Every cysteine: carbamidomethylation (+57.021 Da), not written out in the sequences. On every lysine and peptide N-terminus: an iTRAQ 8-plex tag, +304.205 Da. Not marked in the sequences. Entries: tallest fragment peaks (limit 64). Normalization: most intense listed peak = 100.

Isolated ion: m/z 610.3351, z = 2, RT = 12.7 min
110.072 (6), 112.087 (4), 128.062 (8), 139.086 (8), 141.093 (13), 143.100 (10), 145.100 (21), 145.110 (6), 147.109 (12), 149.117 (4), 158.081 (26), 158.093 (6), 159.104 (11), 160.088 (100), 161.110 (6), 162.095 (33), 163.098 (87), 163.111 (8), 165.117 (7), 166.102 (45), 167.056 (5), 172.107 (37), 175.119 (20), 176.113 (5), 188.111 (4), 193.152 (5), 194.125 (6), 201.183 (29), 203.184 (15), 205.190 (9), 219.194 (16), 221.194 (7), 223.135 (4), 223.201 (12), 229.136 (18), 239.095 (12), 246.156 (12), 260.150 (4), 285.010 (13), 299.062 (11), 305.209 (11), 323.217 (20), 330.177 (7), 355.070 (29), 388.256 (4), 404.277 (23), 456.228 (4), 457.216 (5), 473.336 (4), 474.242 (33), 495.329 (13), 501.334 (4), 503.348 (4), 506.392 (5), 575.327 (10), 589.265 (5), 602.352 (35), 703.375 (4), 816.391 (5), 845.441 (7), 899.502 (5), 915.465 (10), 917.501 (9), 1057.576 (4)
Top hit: VVQN[Deamidated]QGNR, 80% or another sequence or form, 20%
Peak assignments: 474.242 y4 | 404.277 b1 | 175.119 y1 | 305.209 whole tag | 158.093 y1-NH3 | 589.265 y5 | 816.391 y7 | 457.216 y4-NH3 | 503.348 b2 | 112.087 imm R-NH3 | 456.228 y4-H2O

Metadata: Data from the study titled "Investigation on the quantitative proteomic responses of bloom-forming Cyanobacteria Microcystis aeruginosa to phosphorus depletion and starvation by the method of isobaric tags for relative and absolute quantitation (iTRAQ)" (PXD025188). Organism(s): Microcystis aeruginosa. Recorded for this sample: strain: FACHB-905; material: cells; medium: BG-11 with varied phosphorus; time: 7 days; mixed conditions: phosphorus 5.4 mg/L (2 replicates), 0.054 mg/L (3 replicates), 0 mg/L (3 replicates); fraction: SCX fraction 5. Digestion protease: trypsin. Instrument = Q Exactive HF; fragmentation = HCD.